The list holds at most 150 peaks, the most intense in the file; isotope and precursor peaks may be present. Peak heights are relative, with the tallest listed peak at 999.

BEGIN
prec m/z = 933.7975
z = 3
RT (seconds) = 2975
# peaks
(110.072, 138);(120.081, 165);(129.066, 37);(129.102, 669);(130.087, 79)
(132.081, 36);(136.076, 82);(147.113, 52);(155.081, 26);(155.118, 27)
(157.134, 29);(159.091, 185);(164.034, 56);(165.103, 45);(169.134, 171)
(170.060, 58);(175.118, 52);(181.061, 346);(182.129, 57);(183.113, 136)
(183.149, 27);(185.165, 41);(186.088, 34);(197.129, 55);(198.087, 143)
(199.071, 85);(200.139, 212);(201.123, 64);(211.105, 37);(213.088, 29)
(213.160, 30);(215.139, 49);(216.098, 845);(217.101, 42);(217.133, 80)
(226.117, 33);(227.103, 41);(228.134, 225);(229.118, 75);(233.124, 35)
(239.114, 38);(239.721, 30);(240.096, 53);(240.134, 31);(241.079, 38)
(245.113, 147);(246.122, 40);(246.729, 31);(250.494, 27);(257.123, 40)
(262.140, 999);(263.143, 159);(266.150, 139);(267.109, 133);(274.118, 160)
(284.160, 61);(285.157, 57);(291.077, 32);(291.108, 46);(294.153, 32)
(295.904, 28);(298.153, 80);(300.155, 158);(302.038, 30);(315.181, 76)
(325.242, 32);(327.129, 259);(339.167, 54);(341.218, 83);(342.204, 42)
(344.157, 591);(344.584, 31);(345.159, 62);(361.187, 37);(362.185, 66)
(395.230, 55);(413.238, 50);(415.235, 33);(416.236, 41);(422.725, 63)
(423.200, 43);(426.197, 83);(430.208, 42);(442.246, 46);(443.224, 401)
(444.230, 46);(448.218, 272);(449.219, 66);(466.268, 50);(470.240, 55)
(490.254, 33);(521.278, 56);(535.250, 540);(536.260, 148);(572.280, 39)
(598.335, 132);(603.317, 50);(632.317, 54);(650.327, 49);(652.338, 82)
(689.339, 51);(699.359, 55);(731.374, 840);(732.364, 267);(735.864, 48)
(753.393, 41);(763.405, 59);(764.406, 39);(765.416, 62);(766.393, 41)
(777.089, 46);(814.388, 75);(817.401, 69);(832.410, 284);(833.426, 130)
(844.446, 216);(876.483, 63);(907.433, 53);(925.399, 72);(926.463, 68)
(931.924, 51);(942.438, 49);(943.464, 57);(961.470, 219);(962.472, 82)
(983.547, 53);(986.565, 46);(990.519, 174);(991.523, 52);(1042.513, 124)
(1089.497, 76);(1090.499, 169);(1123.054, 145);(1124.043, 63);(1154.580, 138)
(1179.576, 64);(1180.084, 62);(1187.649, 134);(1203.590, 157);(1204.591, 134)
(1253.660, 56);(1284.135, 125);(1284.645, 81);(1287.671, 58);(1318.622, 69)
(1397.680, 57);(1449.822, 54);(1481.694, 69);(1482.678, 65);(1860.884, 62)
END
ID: SQQVIVQGVHELYDLEETPVSWKD
How sure: 99%
Mods: none
Elemental formula: C125H191N31O42
Theoretical neutral mass: 2798.3763 Da
Error: -2.0 ppm
Intensity explained: 59%
Measured neutral mass: 2798.371 Da
Order not shown by the fragments: S1-Q2, I5-V9, H10-E11, P19-V20, K23-D24
Fragment assignments: 262.140 -> y2 | 448.218 -> y3 | 535.250 -> y4 | 731.374 -> y6 | 832.410 -> y7 | 961.470 -> y8 | 1090.499 -> y9 | 1203.590 -> y10 | 1318.622 -> y11 | 1481.694 -> y12 | 1860.884 -> y15 | 216.098 -> b2 | 344.157 -> b3 | 443.224 -> b4 | 603.317 -> b11(2+) | 245.113 -> y2-NH3 | 430.208 -> y3-H2O | 943.464 -> y8-H2O | 1284.135 -> y22-NH3(2+) | 198.087 -> b2-H2O | 199.071 -> b2-NH3 | 327.129 -> b3-NH3 | 426.197 -> b4-NH3 | 765.416 -> b7-H2O | 169.134 -> int. PV-CO | 185.165 -> int. VI-CO | 186.088 -> int. QG | 197.129 -> int. PV | 200.139 -> int. QV-CO | 201.123 -> int. DL-CO | 213.160 -> int. VI | 228.134 -> int. QV | 229.118 -> int. DL | 239.114 -> int. HE-CO | 246.122 -> int. SW-CO | 257.123 -> int. QQ | 266.150 -> int. PVS-H2O | 267.109 -> int. HE | 274.118 -> int. SW | 284.160 -> int. PVS | 285.157 -> int. VQG | 294.153 -> int. GVH | 315.181 -> int. WK | 341.218 -> int. QVI | 423.200 -> int. GVHE | 470.240 -> int. PVSW | 598.335 -> int. PVSWK | 110.072 -> imm H | 136.076 -> imm Y | 159.091 -> imm W | 217.101 -> b2 isotope | 263.143 -> y2 isotope | 345.159 -> b3 isotope | 444.230 -> b4 isotope | 449.219 -> y3 isotope | 962.472 -> y8 isotope | 1204.591 -> y10 isotope | 1284.645 -> y22-NH3(2+) isotope

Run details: The analysed material came from Homo sapiens. Acquired with HCD fragmentation.